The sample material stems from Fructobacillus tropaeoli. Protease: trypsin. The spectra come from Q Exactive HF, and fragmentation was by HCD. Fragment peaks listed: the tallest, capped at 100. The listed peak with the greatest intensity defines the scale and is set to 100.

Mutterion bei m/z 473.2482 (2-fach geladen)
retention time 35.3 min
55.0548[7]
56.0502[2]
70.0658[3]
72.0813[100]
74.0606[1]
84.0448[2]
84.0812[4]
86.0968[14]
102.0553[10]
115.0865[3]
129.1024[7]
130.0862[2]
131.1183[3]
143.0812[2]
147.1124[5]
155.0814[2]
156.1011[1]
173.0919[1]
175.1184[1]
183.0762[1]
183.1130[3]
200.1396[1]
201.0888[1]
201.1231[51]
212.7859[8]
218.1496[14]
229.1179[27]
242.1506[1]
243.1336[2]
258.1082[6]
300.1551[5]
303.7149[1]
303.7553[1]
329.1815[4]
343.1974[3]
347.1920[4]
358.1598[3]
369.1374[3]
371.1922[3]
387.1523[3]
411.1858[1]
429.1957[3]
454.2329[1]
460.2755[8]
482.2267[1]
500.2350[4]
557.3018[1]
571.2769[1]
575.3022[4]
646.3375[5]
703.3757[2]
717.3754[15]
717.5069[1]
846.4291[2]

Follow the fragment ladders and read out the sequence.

Neutral precursor mass: 944.482 Da, from m/z 473.2482 at charge 2+.

y ladder, starting at 19.018 for water plus a proton, read from the C-terminus:
y1 147.1124: +128.0946 = K
y2 218.1496: +71.0372 = A
y3 347.1920: +129.0424 = E
y4 460.2755: +113.0835 = L/I
y5 575.3022: +115.0267 = D
y6 646.3375: +71.0353 = A
y7 717.3754: +71.0379 = A
Remainder from the last y ion to MH+: 228.11 = a mass that would fit D + L/I, or E + V

b series | from N-terminus | start H+ (1.007):
b2 229.1179: +228.1106 = a mass that would fit D + L/I, or E + V, or M + P
b3 300.1551: +71.0372 = A
b4 371.1922: +71.0371 = A

Together the steps give [gap 228.1106]AADLEAK, with each open stretch written as its mass. Each L may be isoleucine.

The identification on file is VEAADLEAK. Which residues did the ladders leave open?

The gap of 228.1106 is VE, calculated 228.111.
Calculated mass 944.481 Da; observed 944.482 Da.

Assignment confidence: 0.99
Peak labels:
  147.11 y1 +K
  218.15 y2 +A
  347.19 y3 +E
  460.28 y4 +L
  575.30 y5 +D
  646.34 y6 +A
  717.38 y7 +A
  229.12 b2 +VE
  300.16 b3 +A
  371.19 b4 +A
  129.10 y1-H2O
  130.09 y1-NH3
  200.14 y2-H2O
  329.18 y3-H2O
  201.12 a2
  343.20 a4
  115.09 int AA-CO
  143.08 int AA
  173.09 int EA-CO
  183.08 int EA-H2O
  201.09 int EA
  243.13 int LE
  258.11 int AAD
  358.16 int DLE
  387.15 int EAAD
  429.20 int ADLE
  72.08 V immonium
  84.04 E-H2O immonium
  84.08 K-NH3 immonium
  86.10 L/I immonium
  102.06 E immonium